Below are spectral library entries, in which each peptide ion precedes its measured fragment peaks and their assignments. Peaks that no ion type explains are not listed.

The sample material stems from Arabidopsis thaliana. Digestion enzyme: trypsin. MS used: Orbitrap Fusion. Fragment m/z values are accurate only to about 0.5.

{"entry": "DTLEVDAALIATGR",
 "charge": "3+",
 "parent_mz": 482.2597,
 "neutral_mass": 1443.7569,
 "masses": [175.18,217.05,232.15,333.25,372.98,386.93,404.25,405.26,459.26,464.93,517.25,518.26,630.31,631.32,701.53],
 "heights": [27,24,45,27,10,14,100,19,12,41,59,27,25,10,10],
 "assignment": ["y1","b2","y2","y3","b7++","y8++","y4","y4 iso1","b4","b9++","y5","y5 iso1","y6","y6 iso1","y7"]}
How sure: 99%

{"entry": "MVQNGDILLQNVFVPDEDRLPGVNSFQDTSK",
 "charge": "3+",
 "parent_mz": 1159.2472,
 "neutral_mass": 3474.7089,
 "masses": [203.16,234.18,335.20,359.10,450.40,628.20,645.42,725.44,741.38,812.45,847.35,871.49,944.15,952.81,1002.81,1076.32,1179.60,1182.90,1303.40,1359.87,1904.70],
 "heights": [55,18,27,28,32,20,18,22,24,21,37,18,47,100,51,74,49,48,43,36,19],
 "assignment": ["a2","y2","y3","b3","y4","b6-NH3","b6","y6","b7-NH3","y7","y15++","b8","y17-H2O++","y17++","y18++","y19++","y11","y21++","y23++","y24++","y17"]}
How sure: 99%